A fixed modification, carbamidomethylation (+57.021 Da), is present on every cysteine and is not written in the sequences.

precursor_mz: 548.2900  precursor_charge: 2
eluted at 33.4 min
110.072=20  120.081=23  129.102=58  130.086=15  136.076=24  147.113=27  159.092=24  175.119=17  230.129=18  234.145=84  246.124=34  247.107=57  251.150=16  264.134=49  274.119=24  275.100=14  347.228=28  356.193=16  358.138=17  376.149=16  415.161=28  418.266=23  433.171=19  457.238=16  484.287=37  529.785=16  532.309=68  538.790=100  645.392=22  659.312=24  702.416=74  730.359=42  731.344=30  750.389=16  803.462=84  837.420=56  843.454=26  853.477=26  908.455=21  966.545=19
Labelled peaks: y(1) at 147.11, y(2) at 234.15, y(3) at 347.23, y(4) at 418.27, y(5) at 532.31, y(6) at 645.39, y(7) at 702.42, y(8) at 803.46, y(1)-H2O at 129.10, y(1)-NH3 at 130.09, b(2)-H2O at 274.12, b(2)-NH3 at 275.10, b(3)-NH3 at 376.15, b(4)-NH3 at 433.17, b(6)-H2O at 659.31, a(2) at 264.13, prec-H2O++ at 538.79, internal GINA at 356.19, imm Y at 136.08
Assignment: QYTGINAISK selected as M+1
Probability: 0.70
Close rivals: Q[Deamidated]YTGINAISK, 0.20
Observed mass: 1094.565 Da (M+1 peak)

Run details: Sample organism: Homo sapiens. Enzymatic digestion was performed using trypsin. For these spectra the fragmentation method was HCD.